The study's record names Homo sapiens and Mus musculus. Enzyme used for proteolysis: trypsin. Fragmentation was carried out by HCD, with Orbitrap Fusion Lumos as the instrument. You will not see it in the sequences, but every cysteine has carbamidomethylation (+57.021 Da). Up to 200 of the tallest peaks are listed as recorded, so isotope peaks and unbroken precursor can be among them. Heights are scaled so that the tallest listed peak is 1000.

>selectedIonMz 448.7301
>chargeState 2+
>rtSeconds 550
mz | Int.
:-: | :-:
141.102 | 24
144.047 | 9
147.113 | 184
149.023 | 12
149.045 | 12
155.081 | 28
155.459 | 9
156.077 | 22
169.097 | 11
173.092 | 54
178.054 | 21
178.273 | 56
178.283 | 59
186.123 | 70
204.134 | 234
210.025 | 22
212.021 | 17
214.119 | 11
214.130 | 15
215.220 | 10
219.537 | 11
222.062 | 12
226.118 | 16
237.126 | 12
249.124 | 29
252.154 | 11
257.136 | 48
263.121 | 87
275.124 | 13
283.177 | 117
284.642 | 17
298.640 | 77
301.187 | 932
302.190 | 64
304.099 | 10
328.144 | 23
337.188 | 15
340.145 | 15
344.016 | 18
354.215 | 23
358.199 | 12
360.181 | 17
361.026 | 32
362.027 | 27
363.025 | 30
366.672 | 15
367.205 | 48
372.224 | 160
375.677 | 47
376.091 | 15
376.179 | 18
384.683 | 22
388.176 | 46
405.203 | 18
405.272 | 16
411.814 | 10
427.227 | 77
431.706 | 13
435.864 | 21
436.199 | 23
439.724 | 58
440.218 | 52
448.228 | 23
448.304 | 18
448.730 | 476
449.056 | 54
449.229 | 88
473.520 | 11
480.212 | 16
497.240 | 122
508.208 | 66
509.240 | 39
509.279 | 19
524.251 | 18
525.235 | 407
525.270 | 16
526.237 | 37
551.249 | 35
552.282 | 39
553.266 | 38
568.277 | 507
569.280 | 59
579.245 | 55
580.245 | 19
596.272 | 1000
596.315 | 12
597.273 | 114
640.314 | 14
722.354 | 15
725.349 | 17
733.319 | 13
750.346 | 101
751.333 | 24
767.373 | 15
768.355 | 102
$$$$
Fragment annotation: b5 (596.272); y3 (301.187); a5 (568.277); parent++ (448.730); b4 (525.235); y2 (204.134); y1 (147.113); y4 (372.224); a4 (497.240); y3-H2O (283.177); b5 isotope (597.273); b7 (750.346); parent++ isotope (449.229); b4++ (263.121); b5++ (298.640); y2-H2O (186.123); b4-NH3 (508.208); y3 isotope (302.190); a5 isotope (569.280); parent-H2O++ (439.724); b5-NH3 (579.245); parent-NH3++ (440.218); b2 (257.136); b7++ (375.677); b3 (388.176); b4 isotope (526.237); internal PG (155.081); internal AP-CO (141.102); y4-H2O (354.215); y5 (509.279); b5-NH3 isotope (580.245); b7++ isotope (376.179); a3 (360.181); internal APG (226.118); b7-H2O++ (366.672); a7 (722.354); internal MHA (340.145); b7-NH3 (733.319); internal AP (169.097)
Likeliest peptide: [+43.0058]-GRMHAPGK
Conf.: 0.85
Other possibilities: anything else [0.15]
Precursor neutral mass: 895.446 Da